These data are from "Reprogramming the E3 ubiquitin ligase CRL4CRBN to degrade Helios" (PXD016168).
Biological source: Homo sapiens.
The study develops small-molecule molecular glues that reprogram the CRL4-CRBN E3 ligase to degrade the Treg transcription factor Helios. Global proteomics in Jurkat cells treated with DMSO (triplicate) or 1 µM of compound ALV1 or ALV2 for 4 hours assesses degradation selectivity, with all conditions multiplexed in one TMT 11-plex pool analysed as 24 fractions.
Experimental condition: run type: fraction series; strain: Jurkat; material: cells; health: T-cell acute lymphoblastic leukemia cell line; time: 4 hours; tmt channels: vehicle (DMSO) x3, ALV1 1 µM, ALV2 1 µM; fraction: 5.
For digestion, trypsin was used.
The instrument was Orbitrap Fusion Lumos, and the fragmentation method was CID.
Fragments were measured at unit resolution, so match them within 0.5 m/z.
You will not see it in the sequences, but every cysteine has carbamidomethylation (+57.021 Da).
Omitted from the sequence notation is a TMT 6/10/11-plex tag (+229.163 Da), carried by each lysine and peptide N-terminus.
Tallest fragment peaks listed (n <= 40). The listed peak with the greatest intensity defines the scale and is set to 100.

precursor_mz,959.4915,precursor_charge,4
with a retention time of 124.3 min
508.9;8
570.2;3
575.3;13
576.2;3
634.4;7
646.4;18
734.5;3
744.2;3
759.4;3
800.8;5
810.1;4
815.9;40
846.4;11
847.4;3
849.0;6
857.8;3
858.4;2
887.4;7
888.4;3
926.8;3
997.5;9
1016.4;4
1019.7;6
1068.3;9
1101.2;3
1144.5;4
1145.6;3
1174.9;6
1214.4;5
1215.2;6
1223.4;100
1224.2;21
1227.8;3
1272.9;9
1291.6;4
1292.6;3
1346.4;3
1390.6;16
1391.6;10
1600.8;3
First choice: ESEPSQEQFVPFYEGHNNGLLKPDEEK 0.99
Modified residues: only the fixed ones
Formula: C163[13C]12H263N38[15N]3O55
Matched intensity: 81%
Organism: Homo sapiens
Precursor neutral mass: 3833.937 Da
Order not shown by the fragments: E1-E3, P4-S5, P11-F12, E14-N17, N18-K22, P23-D24, E25-K27
Marked peaks: 1223.4 (y17 2+), 815.9 (y17 3+), 646.4 (b9 2+), 1390.6 (b10), 575.3 (b3), 846.4 (y5), 1391.6 (b10 isotope), 1068.3 (b24 3+), 1272.9 (y18 2+), 997.5 (b22 3+), 508.9 (b7 2+), 887.4 (b6), 634.4 (y3), 1019.7 (y14 2+), 1144.5 (b8), 1291.6 (b9), 1016.4 (b7), 1346.4 (y19 2+), 576.2 (b3 isotope), 1101.2 (y15 2+), 759.4 (b5), 1145.6 (b8 isotope), 1600.8 (y10), 847.4 (y5 isotope), 888.4 (b6 isotope), 1292.6 (b9 isotope)